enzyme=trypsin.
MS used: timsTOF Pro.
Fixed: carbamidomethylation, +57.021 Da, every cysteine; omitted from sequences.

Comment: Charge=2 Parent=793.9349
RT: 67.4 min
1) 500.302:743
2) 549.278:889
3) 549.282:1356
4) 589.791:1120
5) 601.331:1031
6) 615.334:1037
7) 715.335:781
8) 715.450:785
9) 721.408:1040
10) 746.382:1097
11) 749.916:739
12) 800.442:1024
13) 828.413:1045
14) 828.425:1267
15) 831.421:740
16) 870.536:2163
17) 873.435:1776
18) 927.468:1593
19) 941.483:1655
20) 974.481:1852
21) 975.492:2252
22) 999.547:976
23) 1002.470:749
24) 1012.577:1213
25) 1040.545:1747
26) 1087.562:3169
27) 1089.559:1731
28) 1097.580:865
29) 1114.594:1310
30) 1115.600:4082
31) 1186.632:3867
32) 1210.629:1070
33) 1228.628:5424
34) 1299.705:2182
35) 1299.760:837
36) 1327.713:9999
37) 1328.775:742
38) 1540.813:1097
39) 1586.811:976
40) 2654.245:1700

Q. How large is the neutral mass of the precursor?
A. The m/z less the proton mass (1.00728), all multiplied by 2, is 1585.855 Da.

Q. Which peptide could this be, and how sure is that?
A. SSILVITREDGGVIGA - 99%

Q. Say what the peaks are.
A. 873.435 = y(9), 974.481 = y(10) +T, 1087.562 = y(11) +I, 1186.632 = y(12) +V, 1299.705 = y(13) +L, 500.302 = b(5), 870.536 = b(8) +ITR, 1114.594 = b(10) +ED, 1228.628 = b(12) +GG, 1327.713 = b(13) +V, 1097.580 = b(10)-NH3, 549.282 = b(10)-NH3²⁺, 1210.629 = b(12)-H2O, 975.492 = y(10) iso1

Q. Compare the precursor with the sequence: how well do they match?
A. m/z (calc) = 793.9410; error = -7.7 ppm.

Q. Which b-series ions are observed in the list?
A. b5, b8, b10, b12 and b13.

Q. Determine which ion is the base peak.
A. Peak m/z 1327.713 -> b(13): the first 13 residues (SSILVITREDGGV), charge 1+.